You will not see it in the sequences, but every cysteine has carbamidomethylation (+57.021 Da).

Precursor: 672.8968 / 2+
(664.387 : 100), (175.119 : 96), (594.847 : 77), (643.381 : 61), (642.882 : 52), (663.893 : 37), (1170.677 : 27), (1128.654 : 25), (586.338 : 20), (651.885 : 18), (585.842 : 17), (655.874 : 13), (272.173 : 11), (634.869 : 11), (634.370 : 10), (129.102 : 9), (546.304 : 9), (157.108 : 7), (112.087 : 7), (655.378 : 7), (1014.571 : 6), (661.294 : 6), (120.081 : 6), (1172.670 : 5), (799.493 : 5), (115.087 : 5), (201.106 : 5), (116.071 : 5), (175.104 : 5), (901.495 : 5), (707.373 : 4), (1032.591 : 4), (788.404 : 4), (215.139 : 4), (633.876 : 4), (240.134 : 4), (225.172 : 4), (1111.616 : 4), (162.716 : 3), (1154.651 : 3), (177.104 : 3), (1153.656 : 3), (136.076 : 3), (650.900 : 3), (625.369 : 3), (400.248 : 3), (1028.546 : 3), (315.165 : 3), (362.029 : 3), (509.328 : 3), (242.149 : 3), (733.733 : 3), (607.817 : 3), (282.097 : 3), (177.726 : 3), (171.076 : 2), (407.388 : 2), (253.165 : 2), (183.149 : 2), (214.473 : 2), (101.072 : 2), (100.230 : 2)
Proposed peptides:
1. RLFEGNALLRR, 0.95
PTMs: none
Chemical formula: C59H101N21O15
Mass error: +0.3 ppm
Bond coverage: 6 of 10
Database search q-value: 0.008
Taxon: Homo sapiens
Peak identities:
664.387,p-17^2
175.119,y1
594.847,y10^2
663.893,p-18^2
1170.677,b10
586.338,y10-17^2
585.842,b10^2
546.304,b4
157.108,y1-18
112.087,immonium R-17
1014.571,b9
120.081,immonium F
799.493,y7
901.495,b8
788.404,b7
1154.651,b10-17+i
1153.656,b10-17
400.248,y7^2
253.165,b2-17

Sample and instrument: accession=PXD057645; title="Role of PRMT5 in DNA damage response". Source species: Homo sapiens. Proteins were proteolysed with trypsin. Instrument: Orbitrap Exploris 240; fragmentation: HCD.